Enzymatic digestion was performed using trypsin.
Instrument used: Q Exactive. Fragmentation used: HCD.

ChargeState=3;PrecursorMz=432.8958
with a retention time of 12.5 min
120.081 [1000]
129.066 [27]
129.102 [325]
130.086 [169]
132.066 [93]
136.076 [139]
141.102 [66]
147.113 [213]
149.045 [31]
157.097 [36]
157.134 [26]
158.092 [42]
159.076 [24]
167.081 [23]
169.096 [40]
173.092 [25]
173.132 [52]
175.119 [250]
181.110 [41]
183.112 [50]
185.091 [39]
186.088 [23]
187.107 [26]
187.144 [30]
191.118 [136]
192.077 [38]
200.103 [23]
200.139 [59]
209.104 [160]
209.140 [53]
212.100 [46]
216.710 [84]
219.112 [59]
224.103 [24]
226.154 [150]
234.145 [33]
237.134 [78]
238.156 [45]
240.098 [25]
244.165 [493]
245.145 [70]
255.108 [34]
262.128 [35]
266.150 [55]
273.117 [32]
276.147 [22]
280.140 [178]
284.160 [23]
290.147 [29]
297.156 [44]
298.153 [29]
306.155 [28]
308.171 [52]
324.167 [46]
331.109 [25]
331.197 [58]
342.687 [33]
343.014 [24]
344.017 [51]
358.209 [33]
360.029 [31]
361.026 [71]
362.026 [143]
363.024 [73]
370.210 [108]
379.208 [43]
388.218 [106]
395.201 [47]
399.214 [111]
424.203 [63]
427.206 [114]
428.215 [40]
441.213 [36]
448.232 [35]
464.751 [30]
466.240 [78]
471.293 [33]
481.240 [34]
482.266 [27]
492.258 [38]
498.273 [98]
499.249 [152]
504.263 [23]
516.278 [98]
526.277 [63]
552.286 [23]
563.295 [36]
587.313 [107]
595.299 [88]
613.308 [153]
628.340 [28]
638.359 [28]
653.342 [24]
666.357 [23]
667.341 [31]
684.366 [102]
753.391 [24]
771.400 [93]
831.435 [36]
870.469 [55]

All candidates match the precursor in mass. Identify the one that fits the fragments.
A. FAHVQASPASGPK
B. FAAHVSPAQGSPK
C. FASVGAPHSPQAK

Option B. Number of matched b and y ions: 4 for A, 16 for B and 3 for C.

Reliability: high
Explained peaks: 120.081 imm F, 244.165 y2, 129.102 y1-H2O, 147.113 y1, 280.140 int AAH, 130.086 y1-NH3, 209.104 int AH, 613.308 b6, 499.249 y5-NH3, 226.154 y2-H2O, 191.118 a2, 427.206 b4, 399.214 a4, 370.210 y4-H2O, 587.313 y6, 388.218 y4, 684.366 y7, 516.278 y5, 771.400 y8, 595.299 b6-H2O, 237.134 int HV, 141.102 int PA-CO, 526.277 b5, 219.112 b2, 331.197 y3, 870.469 y9, 266.150 int VSP-H2O, 209.140 int HV-CO, 308.171 int AHV, 395.201 int AHVS, 324.167 int HVS, 297.156 int PAQ, 379.208 int AAHV, 158.092 int QG-CO, 169.096 int PA, 185.091 int SP, 157.097 y3-H2O 2+, 255.108 int QGS-H2O, 342.687 y7 2+, 273.117 int QGS, 667.341 y7-NH3, 298.153 b6-H2O 2+, 290.147 b3, 306.155 int HVS-H2O, 187.107 int VS, 753.391 y8-H2O, 167.081 int SP-H2O, 284.160 int VSP, 666.357 y7-H2O, 200.103 int AQ, 504.263 y10 2+, 186.088 int QG